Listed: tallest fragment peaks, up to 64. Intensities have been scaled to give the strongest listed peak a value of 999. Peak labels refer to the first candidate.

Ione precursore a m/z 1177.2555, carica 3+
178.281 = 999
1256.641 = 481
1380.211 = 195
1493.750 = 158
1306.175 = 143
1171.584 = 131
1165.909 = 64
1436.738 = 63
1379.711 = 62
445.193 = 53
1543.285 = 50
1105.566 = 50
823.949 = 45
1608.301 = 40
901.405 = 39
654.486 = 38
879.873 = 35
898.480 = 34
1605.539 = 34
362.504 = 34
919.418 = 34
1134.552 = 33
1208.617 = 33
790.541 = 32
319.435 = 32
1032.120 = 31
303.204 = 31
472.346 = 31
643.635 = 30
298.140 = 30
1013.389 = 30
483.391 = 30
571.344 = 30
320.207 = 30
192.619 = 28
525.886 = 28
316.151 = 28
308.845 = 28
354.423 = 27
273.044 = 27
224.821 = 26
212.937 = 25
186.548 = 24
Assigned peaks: 298.140 (b3-H2O), 316.151 (b3), 445.193 (b4), 823.949 (y14++), 901.405 (b8-H2O), 919.418 (b8), 1171.584 (prec-NH3+++), 1256.641 (y21++), 1306.175 (y22++), 1379.711 (y23++), 1380.211 (y23++ M+1), 1436.738 (y24++), 1493.750 (y25++), 1543.285 (y26++)
Best candidate: ESVEVNNFVPEYLTFDAEKLEGTFTRLPER (0.90)
Formula: C159H241N39O52; Calculated monoisotopic mass: 3528.7413 Da; Error: +1.0 ppm; Explained intensity: 44%; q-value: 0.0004; Taxon: Bacillus subtilis; Precursor neutral mass: 3528.745 Da; Stretches of unproven order: E1-V3, P10-D16, A17-R30

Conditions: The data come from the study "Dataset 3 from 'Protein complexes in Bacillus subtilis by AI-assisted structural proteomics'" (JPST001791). Species of origin: Bacillus subtilis subsp. subtilis str. 168. The sample: strain: 168; material: cells, soluble proteome; treatment: in-cell crosslinking with DSSO; extract: crosslinked peptides enriched by cation exchange and size exclusion chromatography. The enzyme used for digestion was trypsin. MS/MS acquired on Orbitrap Fusion Lumos.